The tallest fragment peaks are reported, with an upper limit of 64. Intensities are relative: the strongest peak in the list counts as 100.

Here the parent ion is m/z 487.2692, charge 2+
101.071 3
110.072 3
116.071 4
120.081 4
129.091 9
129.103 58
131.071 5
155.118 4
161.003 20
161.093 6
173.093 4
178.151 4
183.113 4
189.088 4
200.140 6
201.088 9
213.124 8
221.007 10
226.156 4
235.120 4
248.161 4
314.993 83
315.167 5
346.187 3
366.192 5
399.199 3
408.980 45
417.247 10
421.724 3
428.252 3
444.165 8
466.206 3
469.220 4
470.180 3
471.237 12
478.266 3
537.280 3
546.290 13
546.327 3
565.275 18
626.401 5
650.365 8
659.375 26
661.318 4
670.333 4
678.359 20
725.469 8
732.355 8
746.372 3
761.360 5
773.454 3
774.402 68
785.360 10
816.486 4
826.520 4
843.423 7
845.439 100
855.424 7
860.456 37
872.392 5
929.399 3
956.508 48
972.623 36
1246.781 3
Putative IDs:
1. KADIEERL - 0.99
PTMs: none
Molecular formula: C41H72N12O15
Calculated monoisotopic mass: 972.5240 Da
Precursor mass error: -0.2 ppm
Intensity explained: 29%
Taxon: Homo sapiens
Precursor neutral mass: 972.524 Da
Identified fragments: b2-NH3 (183.11), b2 (200.14), b3 (315.17), y3 (417.25), b7^2 (421.72), b4 (428.25), precursor-H2O^2 (478.27), y4 (546.29), y5 (659.38), y6 (774.40), y7 (845.44)

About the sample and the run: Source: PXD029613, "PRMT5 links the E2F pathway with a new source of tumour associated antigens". The sample was obtained from Homo sapiens. Conditions of this sample: strain: HCT116; material: colon cancer cells. The peptides were not produced by a protease digestion step. These spectra were measured on Orbitrap Fusion Lumos.